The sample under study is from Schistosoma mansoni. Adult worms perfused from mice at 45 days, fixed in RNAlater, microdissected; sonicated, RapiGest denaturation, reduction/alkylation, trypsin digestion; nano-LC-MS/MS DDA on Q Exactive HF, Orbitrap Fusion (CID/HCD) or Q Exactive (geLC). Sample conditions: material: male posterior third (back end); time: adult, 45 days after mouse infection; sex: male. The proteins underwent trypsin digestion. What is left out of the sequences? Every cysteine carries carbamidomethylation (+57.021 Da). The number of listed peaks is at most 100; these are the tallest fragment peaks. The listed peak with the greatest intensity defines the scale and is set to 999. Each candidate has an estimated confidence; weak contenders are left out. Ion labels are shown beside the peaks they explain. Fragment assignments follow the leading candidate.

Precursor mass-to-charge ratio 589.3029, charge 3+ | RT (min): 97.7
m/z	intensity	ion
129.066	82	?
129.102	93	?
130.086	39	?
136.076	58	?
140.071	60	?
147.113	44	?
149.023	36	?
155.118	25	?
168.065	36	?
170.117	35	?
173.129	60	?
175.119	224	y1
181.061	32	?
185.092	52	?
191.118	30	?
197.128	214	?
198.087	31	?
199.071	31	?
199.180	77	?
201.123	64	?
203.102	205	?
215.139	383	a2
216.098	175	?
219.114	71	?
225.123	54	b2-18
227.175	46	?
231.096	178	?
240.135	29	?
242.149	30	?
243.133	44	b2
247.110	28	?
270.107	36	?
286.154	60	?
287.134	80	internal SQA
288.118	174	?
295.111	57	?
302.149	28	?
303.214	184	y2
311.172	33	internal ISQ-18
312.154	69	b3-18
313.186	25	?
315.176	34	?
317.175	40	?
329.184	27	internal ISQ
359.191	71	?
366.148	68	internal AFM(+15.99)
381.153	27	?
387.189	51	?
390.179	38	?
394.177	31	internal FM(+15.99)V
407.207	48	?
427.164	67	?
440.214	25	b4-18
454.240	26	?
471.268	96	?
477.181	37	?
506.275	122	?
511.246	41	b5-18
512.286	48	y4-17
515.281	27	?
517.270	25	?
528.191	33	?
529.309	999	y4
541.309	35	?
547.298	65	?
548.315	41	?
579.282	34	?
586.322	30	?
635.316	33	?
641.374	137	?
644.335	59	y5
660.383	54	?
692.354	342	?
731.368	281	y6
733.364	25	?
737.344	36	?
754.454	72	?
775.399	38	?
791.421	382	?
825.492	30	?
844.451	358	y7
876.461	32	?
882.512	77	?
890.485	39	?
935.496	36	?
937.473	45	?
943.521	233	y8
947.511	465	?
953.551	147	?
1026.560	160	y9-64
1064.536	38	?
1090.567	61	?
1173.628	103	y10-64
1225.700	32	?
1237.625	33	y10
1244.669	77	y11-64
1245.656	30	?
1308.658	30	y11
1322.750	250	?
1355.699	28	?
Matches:
#1 EISQAFM(+15.99)VLSDPEKR [0.90]
PTMs: oxidation on M7
Chemical formula: C76H124N20O26S
Calculated mass: 1764.8716 Da
Precursor error: +8.6 ppm
Bonds covered: 10 of 14
Measured neutral mass: 1764.887 Da
Residues the ladder does not order: E1-I2, S3-Q4, F6-M7, P12-E13